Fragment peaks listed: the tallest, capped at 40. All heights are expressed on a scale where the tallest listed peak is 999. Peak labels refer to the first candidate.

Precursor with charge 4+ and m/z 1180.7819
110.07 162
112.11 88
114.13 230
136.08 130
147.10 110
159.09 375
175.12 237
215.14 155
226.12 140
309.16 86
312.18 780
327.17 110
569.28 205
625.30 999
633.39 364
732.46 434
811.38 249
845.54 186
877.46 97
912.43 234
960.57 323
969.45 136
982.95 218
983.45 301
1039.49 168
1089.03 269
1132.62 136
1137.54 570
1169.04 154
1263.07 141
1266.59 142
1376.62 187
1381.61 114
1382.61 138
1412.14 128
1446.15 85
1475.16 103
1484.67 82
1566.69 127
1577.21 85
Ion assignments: 175.12 (y1 +R); 312.18 (y2 +H); 625.30 (y5 +PTD); 811.38 (y6 +W); 912.43 (y7 +T); 1137.54 (y9 +PQ); 569.28 (y9^2); 1266.59 (y10 +E); 1381.61 (y11 +D); 1566.69 (y13 +GQ); 1446.15 (y25^2); 633.39 (b4); 732.46 (b5 +V); 845.54 (b6 +L); 960.57 (b7 +D); 1132.62 (b9 +GD); 982.95 (b15^2); 1039.49 (b16^2 +L); 1089.03 (b17^2 +V); 1169.04 (b18^2 +C(+57.02)); 1263.07 (b20^2 +MG); 226.12 (PQ internal); 309.16 (PQT-H2O internal); 327.17 (PQT internal); 110.07 (immonium H); 136.08 (immonium Y); 159.09 (immonium W); 983.45 (b15^2 iso1); 1382.61 (y11 iso1)
What it could be:
#1 (+304.21)-GTGLVLDGDTSY(+79.97)TYHLVC(+57.02)MGPEASGWGQDEPQTWPTDHR at M+2 (prob. 50%)
#2 (+304.21)-GTGLVLDGDTSYTY(+79.97)HLVC(+57.02)MGPEASGWGQDEPQTWPTDHR at M+2 (prob. 45%)
Same sequence; the site is what is uncertain.
Source protein: Mitotic interactor and substrate of PLK1 (MISP, Q8IVT2)
Protein positions: 18-56
Organism: Homo sapiens
Neutral mass: 4719.098 Da (M+2 peak)

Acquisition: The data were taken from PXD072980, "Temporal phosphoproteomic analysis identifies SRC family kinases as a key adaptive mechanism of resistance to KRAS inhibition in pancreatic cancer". In terms of species, the sample is from Homo sapiens. Conditions of this sample: strain: Panc 04.03; material: pancreatic cancer cells. Proteolysis: trypsin. Instrument: Orbitrap Exploris 480; fragmentation: HCD.